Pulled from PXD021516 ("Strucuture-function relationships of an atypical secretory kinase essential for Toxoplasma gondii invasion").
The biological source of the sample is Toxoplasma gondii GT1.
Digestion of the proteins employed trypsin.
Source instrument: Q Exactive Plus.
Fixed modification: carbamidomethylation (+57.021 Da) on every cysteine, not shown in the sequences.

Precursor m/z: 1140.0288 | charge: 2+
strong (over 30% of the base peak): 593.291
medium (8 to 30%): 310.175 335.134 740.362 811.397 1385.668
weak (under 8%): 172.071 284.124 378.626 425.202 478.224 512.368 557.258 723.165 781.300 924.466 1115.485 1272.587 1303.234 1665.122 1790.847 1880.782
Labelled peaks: y2 (310.175), y3 (425.202), y5 (593.291), y6 (740.362), y7 (811.397), y12 (1385.668), b2 (172.071), b3 (335.134), b7 (781.300), y4-H2O (478.224), internal PAD (284.124)
Proposed sequence: NGYTDTEINAFEIAFPADYK
How sure: confident, 99%
Modified residues: none
Calculated mass: 2278.0430 Da
Bond coverage: 9 of 19
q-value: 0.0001
Protein's organism: Toxoplasma gondii
Stretches of unproven order: N1-G2, T4-E7, N9-I13, P16-A17, Y19-K20